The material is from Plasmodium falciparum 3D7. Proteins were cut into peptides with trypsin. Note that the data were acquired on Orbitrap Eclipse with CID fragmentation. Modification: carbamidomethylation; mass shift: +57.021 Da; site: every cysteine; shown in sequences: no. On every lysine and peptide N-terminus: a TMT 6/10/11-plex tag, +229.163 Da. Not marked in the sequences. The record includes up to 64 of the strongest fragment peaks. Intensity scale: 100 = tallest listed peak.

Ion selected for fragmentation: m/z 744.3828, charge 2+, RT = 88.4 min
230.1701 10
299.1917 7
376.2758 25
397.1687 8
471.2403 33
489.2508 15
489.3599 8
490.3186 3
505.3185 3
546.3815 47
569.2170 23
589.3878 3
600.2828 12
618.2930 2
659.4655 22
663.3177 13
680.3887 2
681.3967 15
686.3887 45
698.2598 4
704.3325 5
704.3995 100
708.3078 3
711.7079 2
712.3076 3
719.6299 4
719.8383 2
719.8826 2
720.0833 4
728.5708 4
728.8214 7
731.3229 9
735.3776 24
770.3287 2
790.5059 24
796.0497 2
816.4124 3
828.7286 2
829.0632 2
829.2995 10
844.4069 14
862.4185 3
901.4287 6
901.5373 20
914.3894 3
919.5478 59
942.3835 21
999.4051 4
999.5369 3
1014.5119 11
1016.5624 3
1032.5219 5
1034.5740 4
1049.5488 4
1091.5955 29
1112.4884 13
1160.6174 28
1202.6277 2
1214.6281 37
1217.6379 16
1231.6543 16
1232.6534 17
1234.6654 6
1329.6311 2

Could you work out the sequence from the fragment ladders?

The neutral mass calculated from the precursor m/z 744.3828 and charge 2+ is 1486.751 Da.

y series, C-terminal residue first, counted from water plus a proton (19.018):
y1 376.2758: +357.2580 = K(+229.16)
y2 489.3599: +113.0841 = L/I
y3 546.3815: +57.0216 = G
y4 659.4655: +113.0840 = L/I
y5 790.5059: +131.0404 = M
y6 919.5478: +129.0419 = E
y7 1034.5740: +115.0262 = D
y8 1091.5955: +57.0215 = G
The last y ion falls 396.16 short of MH+, which corresponds to S(+79.97) with the terminal +229.16

b series | from N-terminus | start H+ (1.007):
b1 397.1687: +396.1614 = S(+79.97) with the terminal +229.16
b3 569.2170: +172.0483 = a gap that fits D + G (order open)
b4 698.2598: +129.0428 = E
b5 829.2995: +131.0397 = M
b6 942.3835: +113.0840 = L/I
b7 999.4051: +57.0216 = G
b8 1112.4884: +113.0833 = L/I
Delta (MH+ - H2O - last b): 357.26 = K(+229.16)

Matched peptide: S[Phospho]GDEMIGLK. Calculated mass: 1486.751 Da. The masses do not tell L from I, so that choice is not read from the ladders.

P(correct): 99%
Fragment matches:
* 230.1701 = tag ion
* 376.2758 = y1
* 397.1687 = b1
* 471.2403 = b3-H3PO4
* 489.3599 = y2
* 546.3815 = y3
* 569.2170 = b3
* 600.2828 = b4-H3PO4
* 659.4655 = y4
* 698.2598 = b4
* 731.3229 = b5-H3PO4
* 735.3776 = precursor-H2O++
* 790.5059 = y5
* 829.2995 = b5
* 844.4069 = b6-H3PO4
* 901.4287 = b7-H3PO4
* 901.5373 = y6-H2O
* 914.3894 = a6
* 919.5478 = y6
* 942.3835 = b6
* 999.4051 = b7
* 1014.5119 = b8-H3PO4
* 1016.5624 = y7-H2O
* 1034.5740 = y7
* 1091.5955 = y8
* 1112.4884 = b8